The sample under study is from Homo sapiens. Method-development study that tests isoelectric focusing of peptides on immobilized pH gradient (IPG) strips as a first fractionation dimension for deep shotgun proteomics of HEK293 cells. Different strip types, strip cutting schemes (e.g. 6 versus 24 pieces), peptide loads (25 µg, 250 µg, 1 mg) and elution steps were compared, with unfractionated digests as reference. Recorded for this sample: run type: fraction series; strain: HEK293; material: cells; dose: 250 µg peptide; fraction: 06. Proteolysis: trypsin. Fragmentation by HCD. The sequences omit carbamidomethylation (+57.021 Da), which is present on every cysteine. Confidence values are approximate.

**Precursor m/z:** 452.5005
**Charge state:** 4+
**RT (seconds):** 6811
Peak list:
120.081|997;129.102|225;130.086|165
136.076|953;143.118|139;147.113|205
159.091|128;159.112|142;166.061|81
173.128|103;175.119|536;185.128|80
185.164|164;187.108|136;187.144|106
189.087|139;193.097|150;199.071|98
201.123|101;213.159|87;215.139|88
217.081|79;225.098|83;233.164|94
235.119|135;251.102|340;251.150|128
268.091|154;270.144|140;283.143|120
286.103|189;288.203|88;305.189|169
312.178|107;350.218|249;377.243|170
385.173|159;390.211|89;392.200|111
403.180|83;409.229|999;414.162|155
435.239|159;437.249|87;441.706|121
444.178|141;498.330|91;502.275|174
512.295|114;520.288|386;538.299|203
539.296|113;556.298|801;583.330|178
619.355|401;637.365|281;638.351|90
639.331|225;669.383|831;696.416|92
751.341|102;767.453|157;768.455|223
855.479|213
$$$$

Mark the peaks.
  175.119 y1 +R
  312.178 y2 +H
  409.229 y3 +P
  556.298 y4 +F
  669.383 y5 +L
  768.455 y6 +V
  855.479 y7 +S
  213.159 b2 +VI
  350.218 b3 +H
  437.249 b4 +S
  538.299 b5 +T
  637.365 b6 +V
  392.200 y3-NH3
  520.288 b5-H2O
  619.355 b6-H2O
  185.164 a2
  159.112 internal-SV-CO
  173.128 internal-TV-CO
  187.108 internal-SV
  189.087 internal-ST
  199.071 internal-DT-H2O
  201.123 internal-TV
  217.081 internal-DT
  225.098 internal-HS
  235.119 internal-PH
  251.150 internal-IH
  403.180 internal-VDTS
  120.081 immonium F

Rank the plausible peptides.
1. VIHSTVVDTSVLFPHR (0.99)

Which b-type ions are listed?
b2, b3, b4, b5 and b6.

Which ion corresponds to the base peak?
You are looking at y3 at m/z 409.229, which corresponds to the last 3 residues (PHR), charge 1+.